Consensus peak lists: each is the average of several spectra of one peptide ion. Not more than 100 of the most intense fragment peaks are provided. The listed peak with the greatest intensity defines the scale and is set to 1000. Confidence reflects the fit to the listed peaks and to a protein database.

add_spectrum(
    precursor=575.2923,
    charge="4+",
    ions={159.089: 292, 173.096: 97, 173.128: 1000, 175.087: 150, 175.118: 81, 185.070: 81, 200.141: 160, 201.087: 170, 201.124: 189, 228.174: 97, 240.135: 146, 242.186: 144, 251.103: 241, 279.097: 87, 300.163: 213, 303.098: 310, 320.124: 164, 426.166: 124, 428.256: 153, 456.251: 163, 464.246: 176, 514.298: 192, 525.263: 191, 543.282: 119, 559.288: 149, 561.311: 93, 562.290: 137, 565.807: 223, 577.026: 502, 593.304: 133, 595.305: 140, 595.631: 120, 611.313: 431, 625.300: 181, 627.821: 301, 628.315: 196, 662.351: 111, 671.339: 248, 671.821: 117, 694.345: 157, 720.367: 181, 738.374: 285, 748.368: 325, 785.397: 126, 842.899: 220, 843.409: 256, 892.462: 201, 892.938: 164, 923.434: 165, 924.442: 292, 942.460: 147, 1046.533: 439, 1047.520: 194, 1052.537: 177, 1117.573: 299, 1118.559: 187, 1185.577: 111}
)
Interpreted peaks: [(175.118, "y1 +R"), (464.246, "y4 +TST"), (611.313, "y5 +F"), (748.368, "y6 +H"), (1046.533, "y9 +GQI"), (1117.573, "y10 +A"), (559.288, "y10^2+"), (627.821, "y11^2+ +H"), (671.339, "y12^2+ +S"), (785.397, "y14^2+ +DL"), (842.899, "y15^2+ +D"), (892.462, "y16^2+ +V"), (595.305, "y16^3+"), (628.315, "y17^3+ +V"), (525.263, "y19^4+ +QS"), (201.124, "b2 +TV"), (173.096, "y3-H2O^2+"), (593.304, "y5-H2O"), (173.128, "a2"), (595.631, "y16^3+ M+1"), (843.409, "y15^2+ M+1"), (1047.520, "y9 M+1"), (1118.559, "y10 M+1")]
Best candidate: TVQSVVDDLSHAGQIHFTSTR
Confidence in the match: 99%
PTMs: none
Molecular formula: C98H156N30O34
Calculated monoisotopic mass: 2297.1400 Da
Backbone bonds with an ion: 13 of 20
Protein: Antigen 43 (flu, P39180)
Position in protein: 570-590
Order taken from the database: T1-V2, Q3-S4, D8-L9, G13-I15, T18-T20

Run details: Derived from Escherichia coli. Frag. method: HCD.